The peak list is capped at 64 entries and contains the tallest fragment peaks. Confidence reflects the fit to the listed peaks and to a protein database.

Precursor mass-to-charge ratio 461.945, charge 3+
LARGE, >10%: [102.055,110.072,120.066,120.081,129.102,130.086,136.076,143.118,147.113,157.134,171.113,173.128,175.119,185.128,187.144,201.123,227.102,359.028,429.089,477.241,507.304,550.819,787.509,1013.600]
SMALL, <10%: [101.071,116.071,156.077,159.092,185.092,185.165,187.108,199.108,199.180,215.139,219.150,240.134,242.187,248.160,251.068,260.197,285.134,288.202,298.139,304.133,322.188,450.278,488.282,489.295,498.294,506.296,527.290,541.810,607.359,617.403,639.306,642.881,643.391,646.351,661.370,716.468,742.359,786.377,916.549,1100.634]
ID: VALSPEAVKQLTK
Estimated confidence: confident
PTMs: none; Chemical formula: C62H110N16O19; Explained intensity: 47%; Backbone bonds with an ion: 10 of 12; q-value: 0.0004; Neutral mass: 1382.813 Da; Residues the ladder does not order: K9-L11
Matched peaks: 129.102: y1-H2O, 507.304: y9++, 143.118: a2, 550.819: y10++, 171.113: b2, 147.113: y1, 102.055: E immonium, 1013.600: y9, 787.509: y7, 130.086: y1-NH3, 617.403: y5, 916.549: y8, 607.359: y11++, 298.139: internal PEA, 716.468: y6, 1100.634: y10, 642.881: y12++, 248.160: y2, 116.071: y2-NH3++, 498.294: y9-H2O++, 101.071: Q immonium, 541.810: y10-H2O++

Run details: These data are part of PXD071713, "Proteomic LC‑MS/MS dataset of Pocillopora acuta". Species sampled: Pocillopora acuta. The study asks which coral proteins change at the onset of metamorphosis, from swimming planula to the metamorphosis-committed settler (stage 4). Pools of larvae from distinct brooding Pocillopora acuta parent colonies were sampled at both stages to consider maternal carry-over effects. Recorded for this sample: material: whole larvae (pool of 10); time: planula larva. Protein cleavage by trypsin. The instrument was Q Exactive HF, and the fragmentation method was HCD.